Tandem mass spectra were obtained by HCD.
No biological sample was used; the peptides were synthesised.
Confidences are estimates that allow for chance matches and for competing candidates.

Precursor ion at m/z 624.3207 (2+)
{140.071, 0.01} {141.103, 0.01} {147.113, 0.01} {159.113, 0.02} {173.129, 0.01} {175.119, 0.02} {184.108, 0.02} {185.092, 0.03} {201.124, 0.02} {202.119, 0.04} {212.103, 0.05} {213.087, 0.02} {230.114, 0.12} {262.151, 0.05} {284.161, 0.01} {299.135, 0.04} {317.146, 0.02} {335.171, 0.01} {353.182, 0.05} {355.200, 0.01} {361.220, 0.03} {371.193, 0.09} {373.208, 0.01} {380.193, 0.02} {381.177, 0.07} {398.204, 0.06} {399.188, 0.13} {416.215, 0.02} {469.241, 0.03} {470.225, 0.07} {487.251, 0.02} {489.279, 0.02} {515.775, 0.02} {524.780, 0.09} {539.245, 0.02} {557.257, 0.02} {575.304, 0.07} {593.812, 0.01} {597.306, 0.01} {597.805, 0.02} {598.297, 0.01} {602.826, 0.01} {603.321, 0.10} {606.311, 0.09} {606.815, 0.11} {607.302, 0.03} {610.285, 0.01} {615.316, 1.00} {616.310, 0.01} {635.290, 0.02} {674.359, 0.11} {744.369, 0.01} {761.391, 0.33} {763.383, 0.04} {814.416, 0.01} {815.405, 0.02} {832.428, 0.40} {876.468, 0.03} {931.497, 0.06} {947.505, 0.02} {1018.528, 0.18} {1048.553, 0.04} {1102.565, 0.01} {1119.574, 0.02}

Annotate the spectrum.
175.119 y1 +R
262.151 y2 +S
361.220 y3 +V
489.279 y4 +Q
603.321 y5 +N
674.359 y6 +A
761.391 y7 +S
832.428 y8 +A
931.497 y9 +V
1018.528 y10 +S
1119.574 y11 +T
230.114 b2 +QT
317.146 b3 +S
416.215 b4 +V
487.251 b5 +A
744.369 y7-NH3
814.416 y8-H2O
815.405 y8-NH3
212.103 b2-H2O
213.087 b2-NH3
299.135 b3-H2O
398.204 b4-H2O
399.188 b4-NH3
469.241 b5-H2O
470.225 b5-NH3
557.257 b6-NH3
202.119 a2
615.316 p-H2O^2+

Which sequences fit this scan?
  QTSVASANQVSR (confidence 99%)

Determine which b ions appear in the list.
b2, b3, b4 and b5.

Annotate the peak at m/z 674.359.
m/z: 674.359 | Ion: y6 | Description: the last 6 residues (ANQVSR), charge 1+